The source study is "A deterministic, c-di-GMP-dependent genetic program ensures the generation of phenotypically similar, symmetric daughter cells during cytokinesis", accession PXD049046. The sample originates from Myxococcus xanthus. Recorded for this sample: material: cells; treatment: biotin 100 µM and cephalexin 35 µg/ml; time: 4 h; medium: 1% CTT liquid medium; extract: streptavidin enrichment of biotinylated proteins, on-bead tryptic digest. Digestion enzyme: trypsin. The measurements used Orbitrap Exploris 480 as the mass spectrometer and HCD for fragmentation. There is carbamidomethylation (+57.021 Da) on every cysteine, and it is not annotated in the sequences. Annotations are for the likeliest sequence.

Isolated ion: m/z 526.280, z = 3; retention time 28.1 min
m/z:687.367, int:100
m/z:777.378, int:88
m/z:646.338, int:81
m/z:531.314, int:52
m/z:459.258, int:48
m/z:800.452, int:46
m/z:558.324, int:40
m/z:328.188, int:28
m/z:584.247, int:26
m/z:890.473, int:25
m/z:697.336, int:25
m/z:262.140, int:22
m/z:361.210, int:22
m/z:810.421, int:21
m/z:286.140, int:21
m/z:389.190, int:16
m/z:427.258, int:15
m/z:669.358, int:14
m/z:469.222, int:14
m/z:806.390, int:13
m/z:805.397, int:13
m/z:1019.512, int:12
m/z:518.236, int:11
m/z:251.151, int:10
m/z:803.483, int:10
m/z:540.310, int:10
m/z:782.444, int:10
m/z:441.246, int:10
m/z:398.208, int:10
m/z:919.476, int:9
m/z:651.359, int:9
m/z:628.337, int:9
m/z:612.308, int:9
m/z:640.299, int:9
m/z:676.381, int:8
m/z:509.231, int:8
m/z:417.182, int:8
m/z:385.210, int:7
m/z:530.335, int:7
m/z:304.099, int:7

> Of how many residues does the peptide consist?
Its length is 15 residues.

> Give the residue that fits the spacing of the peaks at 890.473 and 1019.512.
Taking the difference yields 129.039, in agreement with glutamate (E), residue mass 129.043.

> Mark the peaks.
687.37 is b7, 777.38 is y7, 646.34 is y6, 531.31 is y5, 459.26 is b5, 800.45 is b8, 558.32 is b6, 328.19 is internal LVD, 890.47 is y8, 262.14 is y2, 361.21 is y3, 286.14 is internal DGL, 389.19 is y7^2, 669.36 is b7-H2O, 1019.51 is y9, 540.31 is b6-H2O, 782.44 is b8-H2O, 441.25 is b5-H2O, 628.34 is y6-H2O, 417.18 is internal IMDG, 385.21 is internal DGLV, 304.10 is internal MDG

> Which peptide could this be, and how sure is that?
KGTTAVEIMDGLVDK (0.99)
Looks chimeric with: ELLLDMYR (2+, m/z 526.78): 469.22 is y3, 584.25 is y4, 697.34 is y5, 810.42 is y6